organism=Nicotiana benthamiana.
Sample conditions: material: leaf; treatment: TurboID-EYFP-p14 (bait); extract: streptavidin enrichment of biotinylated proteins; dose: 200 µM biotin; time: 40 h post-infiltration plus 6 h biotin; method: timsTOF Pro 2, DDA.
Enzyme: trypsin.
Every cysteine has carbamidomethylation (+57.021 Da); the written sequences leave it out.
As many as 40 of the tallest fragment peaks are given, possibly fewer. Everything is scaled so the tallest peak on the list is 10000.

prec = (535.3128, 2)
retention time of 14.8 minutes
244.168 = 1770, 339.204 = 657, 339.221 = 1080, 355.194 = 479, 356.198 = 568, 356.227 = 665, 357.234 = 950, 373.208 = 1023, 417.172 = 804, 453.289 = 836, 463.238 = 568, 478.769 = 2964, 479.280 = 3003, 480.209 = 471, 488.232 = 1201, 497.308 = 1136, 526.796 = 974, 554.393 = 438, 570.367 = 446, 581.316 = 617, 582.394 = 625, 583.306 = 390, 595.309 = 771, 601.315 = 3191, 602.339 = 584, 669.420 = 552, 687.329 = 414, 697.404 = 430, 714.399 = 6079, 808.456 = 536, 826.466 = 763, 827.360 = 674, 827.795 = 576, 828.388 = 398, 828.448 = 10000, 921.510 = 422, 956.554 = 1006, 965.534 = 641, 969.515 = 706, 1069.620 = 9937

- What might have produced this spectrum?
  LKNLLDEPK
Confidence: high, 99%

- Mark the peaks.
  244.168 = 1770 [y2], 339.204 = 657 [b3-NH3], 339.221 = 1080 [unknown], 355.194 = 479 [y3-H2O], 356.198 = 568 [unknown], 356.227 = 665 [b3], 357.234 = 950 [unknown], 373.208 = 1023 [y3], 417.172 = 804 [unknown], 453.289 = 836 [unknown], 463.238 = 568 [unknown], 478.769 = 2964 [y8^2], 479.280 = 3003 [unknown], 480.209 = 471 [unknown], 488.232 = 1201 [y4], 497.308 = 1136 [unknown], 526.796 = 974 [parent-NH3^2], 554.393 = 438 [unknown], 570.367 = 446 [unknown], 581.316 = 617 [unknown], 582.394 = 625 [b5], 583.306 = 390 [y5-H2O], 595.309 = 771 [unknown], 601.315 = 3191 [y5], 602.339 = 584 [unknown], 669.420 = 552 [unknown], 687.329 = 414 [unknown], 697.404 = 430 [unknown], 714.399 = 6079 [y6], 808.456 = 536 [b7-H2O], 826.466 = 763 [b7], 827.360 = 674 [unknown], 827.795 = 576 [unknown], 828.388 = 398 [unknown], 828.448 = 10000 [y7], 921.510 = 422 [unknown], 956.554 = 1006 [y8], 965.534 = 641 [unknown], 969.515 = 706 [unknown], 1069.620 = 9937 [parent]

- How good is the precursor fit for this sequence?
  By calculation the m/z is 535.3162, which means an error of -6.4 ppm.

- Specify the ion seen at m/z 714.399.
  That's y6 at m/z 714.399, in other words the last 6 residues (LLDEPK), charge 1+.